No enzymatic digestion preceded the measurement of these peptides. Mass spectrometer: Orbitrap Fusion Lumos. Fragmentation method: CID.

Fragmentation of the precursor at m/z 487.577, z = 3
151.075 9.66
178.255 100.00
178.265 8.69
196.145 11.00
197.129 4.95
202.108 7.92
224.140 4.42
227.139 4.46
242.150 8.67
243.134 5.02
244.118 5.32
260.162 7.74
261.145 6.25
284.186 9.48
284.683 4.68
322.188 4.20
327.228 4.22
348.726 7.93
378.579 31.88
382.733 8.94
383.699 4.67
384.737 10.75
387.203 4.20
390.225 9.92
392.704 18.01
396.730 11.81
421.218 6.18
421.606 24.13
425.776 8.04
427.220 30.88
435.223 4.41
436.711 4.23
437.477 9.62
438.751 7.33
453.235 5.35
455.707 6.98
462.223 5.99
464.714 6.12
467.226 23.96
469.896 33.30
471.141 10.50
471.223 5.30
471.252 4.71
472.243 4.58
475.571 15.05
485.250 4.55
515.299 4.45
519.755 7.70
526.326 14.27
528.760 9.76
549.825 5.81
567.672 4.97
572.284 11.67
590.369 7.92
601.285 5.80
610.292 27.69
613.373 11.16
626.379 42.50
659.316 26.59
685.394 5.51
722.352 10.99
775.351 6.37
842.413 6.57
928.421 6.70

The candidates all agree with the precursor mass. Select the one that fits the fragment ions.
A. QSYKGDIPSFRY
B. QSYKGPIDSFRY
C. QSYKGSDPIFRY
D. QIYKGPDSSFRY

Best fit: D

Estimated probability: 99%
Fragment matches:
* 224.140 = b2-H2O
* 242.150 = b2
* 387.203 = b3-H2O
* 392.704 = b7-H2O(2+)
* 436.711 = b8-NH3(2+)
* 455.707 = y8-H2O(2+)
* 464.714 = y8(2+)
* 485.250 = y3
* 515.299 = b4-H2O
* 519.755 = y9-H2O(2+)
* 528.760 = y9(2+)
* 572.284 = y4
* 601.285 = y10-H2O(2+)
* 610.292 = y10(2+)
* 659.316 = y5
* 928.421 = y8